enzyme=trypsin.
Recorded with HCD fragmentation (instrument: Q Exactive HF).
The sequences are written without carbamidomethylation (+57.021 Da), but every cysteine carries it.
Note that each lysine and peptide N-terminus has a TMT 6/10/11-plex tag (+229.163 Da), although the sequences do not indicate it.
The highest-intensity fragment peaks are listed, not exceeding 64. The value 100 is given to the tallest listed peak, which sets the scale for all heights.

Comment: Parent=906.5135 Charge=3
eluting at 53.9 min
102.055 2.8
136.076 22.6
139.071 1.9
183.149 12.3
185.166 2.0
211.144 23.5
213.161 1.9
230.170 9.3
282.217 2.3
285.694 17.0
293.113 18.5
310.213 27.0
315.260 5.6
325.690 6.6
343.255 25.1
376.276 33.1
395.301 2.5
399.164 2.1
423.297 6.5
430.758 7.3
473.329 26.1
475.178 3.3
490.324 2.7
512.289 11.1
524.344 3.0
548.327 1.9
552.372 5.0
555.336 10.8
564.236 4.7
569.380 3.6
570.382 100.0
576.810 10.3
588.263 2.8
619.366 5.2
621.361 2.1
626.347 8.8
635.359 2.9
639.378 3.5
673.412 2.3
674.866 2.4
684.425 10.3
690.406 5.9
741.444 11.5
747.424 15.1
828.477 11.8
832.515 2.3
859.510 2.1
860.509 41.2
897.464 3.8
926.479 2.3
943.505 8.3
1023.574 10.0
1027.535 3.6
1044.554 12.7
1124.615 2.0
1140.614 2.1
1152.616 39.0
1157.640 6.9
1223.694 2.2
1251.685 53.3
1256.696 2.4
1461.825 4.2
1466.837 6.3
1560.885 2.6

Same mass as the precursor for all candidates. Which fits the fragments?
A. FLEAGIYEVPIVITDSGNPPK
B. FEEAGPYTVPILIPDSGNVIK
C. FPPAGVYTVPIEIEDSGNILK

Candidate A. Matching the b and y ions to the spectrum gives 22 for A, 1 for B and 2 for C.

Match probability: 98%
Identified fragments: 102.055 is imm. E, 136.076 is imm. Y, 183.149 is internal-PI-CO, 185.166 is internal-IV-CO, 211.144 is internal-PI, 213.161 is internal-IV, 230.170 is tag ion, 285.694 is y3^2, 293.113 is internal-YE, 310.213 is internal-VPI, 376.276 is y1, 423.297 is internal-PIVI, 473.329 is y2, 490.324 is b2, 524.344 is internal-PIVIT, 552.372 is y3-H2O, 570.382 is y3, 619.366 is b3, 684.425 is y4, 690.406 is b4, 741.444 is y5, 747.424 is b5, 828.477 is y6, 832.515 is a6, 860.509 is b6, 926.479 is y7-NH3, 943.505 is y7, 1023.574 is b7, 1027.535 is y8-NH3, 1044.554 is y8, 1124.615 is a8, 1140.614 is y9-NH3, 1152.616 is b8, 1157.640 is y9, 1223.694 is a9, 1251.685 is b9, 1256.696 is y10, 1461.825 is b11, 1466.837 is y12, 1560.885 is b12